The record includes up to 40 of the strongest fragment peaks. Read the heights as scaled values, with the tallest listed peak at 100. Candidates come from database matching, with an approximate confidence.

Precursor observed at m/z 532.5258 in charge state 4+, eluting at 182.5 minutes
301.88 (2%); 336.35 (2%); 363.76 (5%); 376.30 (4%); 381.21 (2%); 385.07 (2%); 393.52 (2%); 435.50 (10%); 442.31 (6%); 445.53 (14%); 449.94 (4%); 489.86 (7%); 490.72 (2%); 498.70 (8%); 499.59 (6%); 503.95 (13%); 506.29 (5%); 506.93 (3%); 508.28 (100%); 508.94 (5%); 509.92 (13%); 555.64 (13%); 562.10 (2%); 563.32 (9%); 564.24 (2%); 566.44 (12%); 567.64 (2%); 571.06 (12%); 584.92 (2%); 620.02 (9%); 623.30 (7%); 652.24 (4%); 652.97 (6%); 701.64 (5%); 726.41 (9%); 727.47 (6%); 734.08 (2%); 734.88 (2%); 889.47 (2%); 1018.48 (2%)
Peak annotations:
y1 +K[+229.1629]	376.30
y5(2+)	442.31
y6(2+) +L	498.70
y7(2+) +I	555.64
y8(2+) +E	620.02
y9(2+) +Y	701.64
b3 +[+229.1629]-SVF	563.32
b4 +Y	726.41
b5 +Y	889.47
b5(2+)	445.53
b6 +E	1018.48
b6(2+)	509.92
b7(2+) +I	566.44
y5-H3PO4(2+)	393.52
y6-H3PO4(2+)	449.94
y6-H2O(2+)	489.86
y7-H3PO4(2+)	506.29
y8-H3PO4(2+)	571.06
y9-H3PO4(2+)	652.24
y10-H3PO4(2+)	734.08
precursor-H3PO4(4+)	508.28
b3 M+1	564.24
Leading candidate: [+229.1629]-SVFYYEILNS[+79.9663]PEK[+229.1629]
Assignment confidence: 0.99
Lower-ranked matches: none
Modifications: a TMT 6/10/11-plex tag on the N-terminus, phosphorylation on S10 and a TMT 6/10/11-plex tag on K13; Elemental formula: C91[13C]8H150N17[15N]2O30P; Theoretical neutral mass: 2126.0743 Da; Share of listed intensity explained: 76%; Bond coverage: 7 of 12; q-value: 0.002; Peptide ends: one end was not made by the enzyme; Stretches of unproven order: S1-F3, N9-E12

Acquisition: The sample under study is from Mus musculus. The study asks how striatal RasGRP1 contributes to L-DOPA-induced dyskinesia in a 6-hydroxydopamine lesioned mouse model of Parkinson disease. Striatum from wild type and RasGRP1 knockout mice treated with L-DOPA was analysed by TMT-labelled phosphoproteomics, with both genotypes multiplexed in each plex. Sample details: material: striatum; treatment: L-DOPA; extract: phosphopeptide enrichment (Fe-NTA). Digest: trypsin. Recorded with CID fragmentation (instrument: Orbitrap Fusion). Fragment tolerance: 0.5 m/z.